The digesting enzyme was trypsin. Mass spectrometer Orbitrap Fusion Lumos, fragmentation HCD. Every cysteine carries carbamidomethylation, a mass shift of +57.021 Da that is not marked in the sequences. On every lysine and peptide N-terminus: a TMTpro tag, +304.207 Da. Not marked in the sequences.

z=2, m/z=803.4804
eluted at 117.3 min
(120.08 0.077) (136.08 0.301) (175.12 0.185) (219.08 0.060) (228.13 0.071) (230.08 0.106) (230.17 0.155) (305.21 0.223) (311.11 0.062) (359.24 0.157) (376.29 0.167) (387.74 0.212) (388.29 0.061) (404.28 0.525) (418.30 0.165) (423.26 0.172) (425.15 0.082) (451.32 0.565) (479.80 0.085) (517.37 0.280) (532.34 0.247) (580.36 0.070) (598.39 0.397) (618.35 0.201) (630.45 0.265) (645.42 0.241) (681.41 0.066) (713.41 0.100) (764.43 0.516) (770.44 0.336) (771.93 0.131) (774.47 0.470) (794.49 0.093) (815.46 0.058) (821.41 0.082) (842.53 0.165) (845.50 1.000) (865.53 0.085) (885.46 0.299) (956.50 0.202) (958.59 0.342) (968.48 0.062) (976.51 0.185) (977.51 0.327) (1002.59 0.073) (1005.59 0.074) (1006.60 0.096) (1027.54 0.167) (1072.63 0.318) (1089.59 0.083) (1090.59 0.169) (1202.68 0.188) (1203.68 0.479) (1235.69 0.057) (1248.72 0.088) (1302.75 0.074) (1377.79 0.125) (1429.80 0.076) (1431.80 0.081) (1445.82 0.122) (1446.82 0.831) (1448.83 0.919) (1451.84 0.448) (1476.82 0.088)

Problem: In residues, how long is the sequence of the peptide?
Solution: Its length is 11 residues.

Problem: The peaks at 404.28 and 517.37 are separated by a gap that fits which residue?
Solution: Gap 113.09: leucine or isoleucine (L/I), residue mass 113.08.

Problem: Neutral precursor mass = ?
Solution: 1604.946 Da = 2 × (m/z − 1.00728).

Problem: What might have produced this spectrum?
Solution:
  VILPDYLEIAR: 0.99

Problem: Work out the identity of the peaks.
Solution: 136.08: immonium Y, 175.12: y1, 305.21: intact tag, 359.24: y3, 376.29: a1, 404.28: b1, 517.37: b2, 630.45: b3, 764.43: y6, 842.53: b5, 976.51: y8, 1005.59: b6, 1089.59: y9, 1202.68: y10

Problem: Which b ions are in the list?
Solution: b1, b2, b3, b5 and b6.

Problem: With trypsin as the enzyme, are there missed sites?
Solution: None present.